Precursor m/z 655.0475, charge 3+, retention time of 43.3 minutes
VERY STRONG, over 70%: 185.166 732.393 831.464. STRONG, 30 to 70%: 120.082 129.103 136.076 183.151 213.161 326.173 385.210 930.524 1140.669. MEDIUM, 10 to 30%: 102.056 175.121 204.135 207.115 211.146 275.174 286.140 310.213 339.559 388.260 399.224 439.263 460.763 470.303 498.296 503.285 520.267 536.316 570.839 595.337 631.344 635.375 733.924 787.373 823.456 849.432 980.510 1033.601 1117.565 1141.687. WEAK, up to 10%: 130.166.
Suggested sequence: VIGDIPLDPLVVTQDLAGK [99%]
Mods: none | Molecular formula: C89H151N21O28 | Calculated monoisotopic mass: 1962.1037 Da | Mass error: +8.6 ppm | Matched intensity: 71% | Residues whose order the peaks leave open: V1-I2, G3-D4, P6-D8, P9-L10, G18-K19
What each peak is:
204.135  y2
275.174  y3
388.260  y4
503.285  y5
631.344  y6
732.393  y7
831.464  y8
930.524  y9
1140.669  y11
570.839  y11^2
213.161  b2
385.210  b4
498.296  b5
823.456  b8
1033.601  b10
129.103  y1-H2O
185.166  a2
470.303  a5
183.151  internal IP-CO
211.146  internal IP
286.140  internal IGD
310.213  internal PLV
326.173  internal DIP
399.224  internal IGDI

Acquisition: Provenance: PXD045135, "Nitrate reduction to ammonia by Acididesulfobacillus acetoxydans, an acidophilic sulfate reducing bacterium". Sample: Acididesulfobacillus acetoxydans. Peptides were produced with trypsin as the protease. Peptides were fragmented with HCD and the spectra were recorded on Orbitrap Exploris 480.